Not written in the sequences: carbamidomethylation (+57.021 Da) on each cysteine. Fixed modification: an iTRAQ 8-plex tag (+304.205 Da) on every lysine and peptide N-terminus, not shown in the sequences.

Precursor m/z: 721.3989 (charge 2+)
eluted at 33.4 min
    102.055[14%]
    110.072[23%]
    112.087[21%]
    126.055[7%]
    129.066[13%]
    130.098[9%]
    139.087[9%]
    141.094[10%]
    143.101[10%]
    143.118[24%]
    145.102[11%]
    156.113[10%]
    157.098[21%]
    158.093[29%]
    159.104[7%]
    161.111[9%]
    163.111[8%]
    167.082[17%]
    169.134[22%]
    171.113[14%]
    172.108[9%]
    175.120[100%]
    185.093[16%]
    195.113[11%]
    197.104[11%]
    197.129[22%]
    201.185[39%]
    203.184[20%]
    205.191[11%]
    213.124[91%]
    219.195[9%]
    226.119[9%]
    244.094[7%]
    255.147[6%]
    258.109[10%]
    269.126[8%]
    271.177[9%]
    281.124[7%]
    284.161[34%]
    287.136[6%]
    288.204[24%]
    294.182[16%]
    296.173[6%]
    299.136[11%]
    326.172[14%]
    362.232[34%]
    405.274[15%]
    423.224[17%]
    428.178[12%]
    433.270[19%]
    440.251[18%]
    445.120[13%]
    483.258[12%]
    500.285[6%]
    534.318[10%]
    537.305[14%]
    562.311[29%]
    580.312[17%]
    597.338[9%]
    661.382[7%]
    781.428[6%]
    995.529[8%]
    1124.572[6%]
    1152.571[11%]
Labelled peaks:
175.120 y1+ +R
500.285 y4+ +PVE
597.338 y5+ +P
781.428 y7+ +PS
362.232 b1+ +G
433.270 b2+ +A
562.311 b3+ +E
661.382 b4+ +V
158.093 y1-NH3+
287.136 y2-NH3+
483.258 y4-NH3+
580.312 y5-NH3+
405.274 a2+
534.318 a3+
284.161 internal-VPS
294.182 internal-PPV
326.172 internal-EVP
423.224 internal-PPVE
102.055 immonium E
112.087 immonium R-NH3
Top hit: GAEVPSPPVER (prob. 99%)
Modified residues: only the fixed ones
Molecular formula: C56[13C]7H104N17[15N]O20
Calculated monoisotopic mass: 1440.7879 Da
Precursor error: -3.3 ppm
Intensity explained: 39%
Precursor neutral mass: 1440.783 Da

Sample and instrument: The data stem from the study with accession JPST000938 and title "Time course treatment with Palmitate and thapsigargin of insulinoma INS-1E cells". The sample was obtained from Rattus rattus. Experimental condition: material: INS-1E insulinoma cells; strain: INS-1E. Protein digestion was performed with trypsin. Note that the data were acquired on LTQ Orbitrap Velos with HCD fragmentation.